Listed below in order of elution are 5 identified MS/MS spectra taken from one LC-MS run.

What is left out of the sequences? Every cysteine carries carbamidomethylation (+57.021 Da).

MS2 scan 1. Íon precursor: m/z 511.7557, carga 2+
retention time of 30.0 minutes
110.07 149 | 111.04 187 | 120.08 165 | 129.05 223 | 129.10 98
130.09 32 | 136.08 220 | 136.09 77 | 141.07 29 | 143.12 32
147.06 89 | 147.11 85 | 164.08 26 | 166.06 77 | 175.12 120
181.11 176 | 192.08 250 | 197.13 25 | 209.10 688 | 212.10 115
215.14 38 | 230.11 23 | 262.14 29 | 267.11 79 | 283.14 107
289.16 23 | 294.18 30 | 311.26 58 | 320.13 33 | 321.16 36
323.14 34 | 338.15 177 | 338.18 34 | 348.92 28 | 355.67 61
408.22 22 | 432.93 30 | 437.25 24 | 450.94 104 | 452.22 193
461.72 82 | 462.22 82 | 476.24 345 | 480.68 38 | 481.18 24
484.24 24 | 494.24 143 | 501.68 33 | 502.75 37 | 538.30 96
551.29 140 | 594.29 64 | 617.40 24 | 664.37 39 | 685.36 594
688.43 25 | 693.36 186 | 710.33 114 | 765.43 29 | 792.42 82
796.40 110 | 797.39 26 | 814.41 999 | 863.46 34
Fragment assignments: 175.12: y1; 338.18: y2; 437.25: y3; 538.30: y4; 685.36: y5; 814.41: y6; 476.24: y7²⁺; 209.10: b2; 338.15: b3; 321.16: y2-NH3; 796.40: y6-H2O; 797.39: y6-NH3; 320.13: b3-H2O; 181.11: a2; 502.75: precursor-H2O²⁺; 267.11: internal-HE; 110.07: immonium H; 120.08: immonium F; 136.08: immonium Y
Top candidate: AHEFTVYR (0.99)
Chemical formula: C47H67N13O13; Mass error: -1.3 ppm; Bond coverage: 7 of 7

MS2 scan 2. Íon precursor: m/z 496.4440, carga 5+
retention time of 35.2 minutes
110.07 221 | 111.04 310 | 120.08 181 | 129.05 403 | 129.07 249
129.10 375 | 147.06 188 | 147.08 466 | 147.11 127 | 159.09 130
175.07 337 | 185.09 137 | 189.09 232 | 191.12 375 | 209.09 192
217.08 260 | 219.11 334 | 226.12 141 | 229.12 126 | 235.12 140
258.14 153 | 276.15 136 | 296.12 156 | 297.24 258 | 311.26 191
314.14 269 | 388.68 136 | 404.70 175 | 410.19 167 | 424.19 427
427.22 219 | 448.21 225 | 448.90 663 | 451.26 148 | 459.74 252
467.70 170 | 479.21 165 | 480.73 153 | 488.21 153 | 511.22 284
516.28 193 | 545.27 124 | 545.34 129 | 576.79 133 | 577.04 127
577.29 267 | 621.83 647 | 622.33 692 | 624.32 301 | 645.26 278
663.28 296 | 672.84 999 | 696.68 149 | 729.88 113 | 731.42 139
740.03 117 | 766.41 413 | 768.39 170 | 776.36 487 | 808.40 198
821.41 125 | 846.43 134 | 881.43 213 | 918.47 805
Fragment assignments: 147.11: y1; 276.15: y2; 821.41: y6; 918.47: y7; 459.74: y7²⁺; 516.28: y8²⁺; 624.32: y10²⁺; 672.84: y11²⁺; 448.90: y11³⁺; 696.68: y18³⁺; 175.07: b2; 511.22: b10²⁺; 129.10: y1-H2O; 258.14: y2-H2O; 147.08: a2; 296.12: internal-PSE-H2O; 314.14: internal-PSE; 427.22: internal-LPSE; 110.07: immonium H
Top candidate: SSSEASHTPHLPSELPPRYEEK (0.99)
Chemical formula: C107H164N30O38; Mass error: +0.5 ppm; Bond coverage: 10 of 21

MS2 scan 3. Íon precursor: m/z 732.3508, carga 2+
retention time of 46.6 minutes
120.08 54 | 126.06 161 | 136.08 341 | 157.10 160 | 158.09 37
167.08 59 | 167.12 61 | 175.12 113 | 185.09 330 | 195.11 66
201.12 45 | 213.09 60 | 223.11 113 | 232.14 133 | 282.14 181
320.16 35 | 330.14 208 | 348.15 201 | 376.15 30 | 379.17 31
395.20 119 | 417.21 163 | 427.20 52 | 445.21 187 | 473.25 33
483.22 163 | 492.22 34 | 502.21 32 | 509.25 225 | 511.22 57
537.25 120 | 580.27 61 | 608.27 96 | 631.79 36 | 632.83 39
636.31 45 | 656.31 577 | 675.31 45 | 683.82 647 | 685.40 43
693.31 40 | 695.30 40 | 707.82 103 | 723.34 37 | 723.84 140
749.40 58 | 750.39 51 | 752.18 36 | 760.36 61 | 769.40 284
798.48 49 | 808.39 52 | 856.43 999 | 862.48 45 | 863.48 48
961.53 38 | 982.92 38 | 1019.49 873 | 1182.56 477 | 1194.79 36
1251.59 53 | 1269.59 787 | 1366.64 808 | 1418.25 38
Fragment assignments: 175.12: y1; 232.14: y2; 395.20: y3; 509.25: y4; 656.31: y5; 769.40: y6; 856.43: y7; 1019.49: y8; 1182.56: y9; 1269.59: y10; 1366.64: y11; 683.82: y11²⁺; 195.11: b2; 282.14: b3; 445.21: b4; 608.27: b5; 695.30: b6; 808.39: b7; 158.09: y1-NH3; 492.22: y4-NH3; 675.31: y11-NH3²⁺; 427.20: b4-H2O; 167.12: a2; 417.21: a4; 580.27: a5; 723.34: precursor-H2O²⁺; 723.84: precursor-NH3²⁺; 157.10: internal-PS-CO; 167.08: internal-PS-H2O; 185.09: internal-PS; 201.12: internal-SI; 330.14: internal-PSY-H2O; 348.15: internal-PSY; 511.22: internal-PSYY; 120.08: immonium F; 136.08: immonium Y
Top candidate: PPSYYSIFNYGR (0.99)
Chemical formula: C70H94N16O19; Mass error: -0.7 ppm; Bond coverage: 11 of 11

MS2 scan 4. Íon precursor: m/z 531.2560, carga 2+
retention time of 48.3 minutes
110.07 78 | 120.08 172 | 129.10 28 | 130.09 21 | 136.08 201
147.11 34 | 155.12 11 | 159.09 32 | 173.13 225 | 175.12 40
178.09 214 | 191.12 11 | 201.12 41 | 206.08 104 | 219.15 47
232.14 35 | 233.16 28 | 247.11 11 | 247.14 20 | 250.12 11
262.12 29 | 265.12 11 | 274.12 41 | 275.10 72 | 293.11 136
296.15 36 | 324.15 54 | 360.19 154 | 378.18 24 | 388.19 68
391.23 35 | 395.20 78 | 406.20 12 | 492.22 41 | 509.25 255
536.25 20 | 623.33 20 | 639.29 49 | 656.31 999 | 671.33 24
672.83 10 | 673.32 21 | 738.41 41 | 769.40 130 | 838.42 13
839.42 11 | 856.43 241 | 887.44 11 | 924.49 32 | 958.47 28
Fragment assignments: 175.12: y1; 232.14: y2; 395.20: y3; 509.25: y4; 656.31: y5; 769.40: y6; 856.43: y7; 206.08: b1; 293.11: b2; 406.20: b3; 378.18: y3-NH3; 492.22: y4-NH3; 639.29: y5-NH3; 838.42: y7-H2O; 275.10: b2-H2O; 388.19: b3-H2O; 178.09: a1; 265.12: a2; 173.13: internal-SI-CO; 201.12: internal-SI; 262.12: internal-FN; 120.08: immonium F; 136.08: immonium Y
Top candidate: (+42.01)-YSIFNYGR (0.99)
Chemical formula: C50H68N12O14; Mass error: -0.3 ppm; Bond coverage: 7 of 7

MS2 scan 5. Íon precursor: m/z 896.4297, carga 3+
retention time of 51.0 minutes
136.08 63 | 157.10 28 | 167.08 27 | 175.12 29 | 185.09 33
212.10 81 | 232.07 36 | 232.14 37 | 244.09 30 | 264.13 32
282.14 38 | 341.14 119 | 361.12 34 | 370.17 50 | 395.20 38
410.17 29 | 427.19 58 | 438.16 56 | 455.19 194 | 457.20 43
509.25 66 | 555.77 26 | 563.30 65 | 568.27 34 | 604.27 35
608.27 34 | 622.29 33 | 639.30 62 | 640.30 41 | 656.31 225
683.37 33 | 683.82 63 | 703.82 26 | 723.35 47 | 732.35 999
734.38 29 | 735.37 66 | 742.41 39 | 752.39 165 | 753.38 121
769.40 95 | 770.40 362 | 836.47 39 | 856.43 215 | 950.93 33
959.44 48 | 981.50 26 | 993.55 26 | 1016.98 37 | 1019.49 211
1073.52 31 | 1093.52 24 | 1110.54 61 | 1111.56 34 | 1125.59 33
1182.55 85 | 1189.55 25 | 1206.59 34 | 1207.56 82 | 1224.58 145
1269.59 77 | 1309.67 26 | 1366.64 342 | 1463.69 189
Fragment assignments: 175.12: y1; 232.14: y2; 395.20: y3; 656.31: y5; 769.40: y6; 856.43: y7; 1019.49: y8; 1182.55: y9; 1269.59: y10; 1366.64: y11; 683.82: y11²⁺; 1463.69: y12; 732.35: y12²⁺; 959.44: y16²⁺; 185.09: b2; 457.20: b5; 770.40: b8; 981.50: b10; 1110.54: b11; 1224.58: b12; 723.35: y12-H2O²⁺; 950.93: y16-NH3²⁺; 167.08: b2-H2O; 639.30: b7-H2O; 640.30: b7-NH3; 752.39: b8-H2O; 753.38: b8-NH3; 1093.52: b11-NH3; 1207.56: b12-NH3; 157.10: a2; 212.10: internal-PN; 244.09: internal-NE; 264.13: internal-PPS-H2O; 282.14: internal-PPS; 341.14: internal-PNE; 370.17: internal-PGTN; 455.19: internal-PNEN; 608.27: internal-PPSYY; 136.08: immonium Y
Top candidate: SPGTNSLLPNENPPSYYSIFNYGR (0.98)
Chemical formula: C121H175N31O39; Mass error: +0.3 ppm; Bond coverage: 16 of 23

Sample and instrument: The sample was sourced from Homo sapiens. Fragmentation method: HCD.